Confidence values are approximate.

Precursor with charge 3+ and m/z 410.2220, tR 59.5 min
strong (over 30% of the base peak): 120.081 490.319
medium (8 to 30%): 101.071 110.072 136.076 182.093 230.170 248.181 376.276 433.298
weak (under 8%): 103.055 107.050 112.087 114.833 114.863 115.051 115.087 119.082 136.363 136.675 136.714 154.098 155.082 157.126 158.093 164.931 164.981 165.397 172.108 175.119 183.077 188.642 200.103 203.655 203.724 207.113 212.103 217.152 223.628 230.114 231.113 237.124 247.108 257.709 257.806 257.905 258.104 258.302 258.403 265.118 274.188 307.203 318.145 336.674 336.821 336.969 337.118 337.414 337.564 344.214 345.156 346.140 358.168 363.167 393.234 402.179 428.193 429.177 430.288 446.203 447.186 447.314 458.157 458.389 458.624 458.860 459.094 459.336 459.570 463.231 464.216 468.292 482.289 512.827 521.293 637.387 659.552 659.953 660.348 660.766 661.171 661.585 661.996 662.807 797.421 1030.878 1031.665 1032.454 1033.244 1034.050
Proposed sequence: QAYTQFGGK(+229.16) (99%)
PTMs: a TMT 6/10/11-plex tag on K9
Chemical formula: C53[13C]4H86N13[15N]O16
Intensity explained: 57%
Bond coverage: 7 of 8
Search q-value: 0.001
Fragment assignments: 120.081 = Imm-F, 490.319 = y(3)+, 136.076 = Imm-Y, 230.170 = whole tag, 376.276 = y(1)+, 433.298 = y(2)+, 182.093 = b(2)-H2O+, 101.071 = a(1)+, 363.167 = b(3)+, 200.103 = b(2)+, 172.108 = a(2)+, 637.387 = y(4)+, 217.152 = y(2)++, 345.156 = b(3)-H2O+, 446.203 = b(4)-H2O+, 247.108 = int. YT-H2O, 447.186 = b(4)-NH3+, 346.140 = b(3)-NH3+, 265.118 = int. YT, 230.114 = int. TQ, 237.124 = int. YT-CO, 115.051 = int. GG, 183.077 = b(2)-NH3+, 212.103 = int. TQ-H2O, 464.216 = b(4)+, 188.642 = y(1)++

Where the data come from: Organism of origin: Mus musculus. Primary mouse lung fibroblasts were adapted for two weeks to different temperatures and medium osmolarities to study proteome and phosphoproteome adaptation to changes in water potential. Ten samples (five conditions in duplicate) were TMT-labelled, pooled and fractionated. Recorded for this sample: material: primary lung fibroblasts; tmt channels: control, hypoosmotic, hyperosmotic, low temperature, high temperature (duplicates) mixed in one run. Peptides were produced with trypsin as the protease. Instrument: Q Exactive (fragmentation by HCD).